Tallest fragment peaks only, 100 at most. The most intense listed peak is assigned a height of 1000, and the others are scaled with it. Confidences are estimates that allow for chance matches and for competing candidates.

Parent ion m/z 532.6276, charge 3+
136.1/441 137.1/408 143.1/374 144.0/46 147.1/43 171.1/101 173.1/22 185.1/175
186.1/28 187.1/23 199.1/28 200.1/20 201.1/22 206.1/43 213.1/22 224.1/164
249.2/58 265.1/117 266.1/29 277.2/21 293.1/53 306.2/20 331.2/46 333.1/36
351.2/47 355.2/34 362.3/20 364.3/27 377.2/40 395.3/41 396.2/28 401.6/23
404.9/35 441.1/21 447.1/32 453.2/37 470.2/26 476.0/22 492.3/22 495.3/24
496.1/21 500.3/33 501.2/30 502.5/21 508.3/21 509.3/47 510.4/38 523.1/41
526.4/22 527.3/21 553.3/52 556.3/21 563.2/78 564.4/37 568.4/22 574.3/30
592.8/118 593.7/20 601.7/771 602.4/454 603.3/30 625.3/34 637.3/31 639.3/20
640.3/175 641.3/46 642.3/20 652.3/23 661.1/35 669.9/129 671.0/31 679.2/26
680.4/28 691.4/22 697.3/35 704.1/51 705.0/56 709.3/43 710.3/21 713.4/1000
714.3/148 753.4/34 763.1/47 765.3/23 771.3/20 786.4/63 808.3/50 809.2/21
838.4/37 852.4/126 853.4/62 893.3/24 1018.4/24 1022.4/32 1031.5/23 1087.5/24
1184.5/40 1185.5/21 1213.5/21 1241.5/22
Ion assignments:
m/z 185.1: y1
m/z 395.3: y3
m/z 509.3: y4
m/z 640.3: y5
m/z 852.4: y7
m/z 1018.4: y8
m/z 669.9: y11++
m/z 713.4: y12++
m/z 171.1: b2
m/z 143.1: a2
m/z 601.7: y10++ or b11++
m/z 641.3: y5 iso1
m/z 853.4: y7 iso1
Proposed sequence: AVSK[+8.0142]PSR[+10.0083]PDMNPIR[+10.0083]
Match probability: 99%
Modifications: a heavy SILAC label on K4, a heavy SILAC label on R7 and a heavy SILAC label on R14; Precursor error: +0.1 ppm; Share of listed intensity explained: 41%

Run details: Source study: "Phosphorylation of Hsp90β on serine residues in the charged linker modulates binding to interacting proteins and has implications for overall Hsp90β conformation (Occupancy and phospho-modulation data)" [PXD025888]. The sample was obtained from Homo sapiens. Analysis was carried out on Orbitrap Fusion. Fragment masses are of low resolution, good to about 0.5 m/z.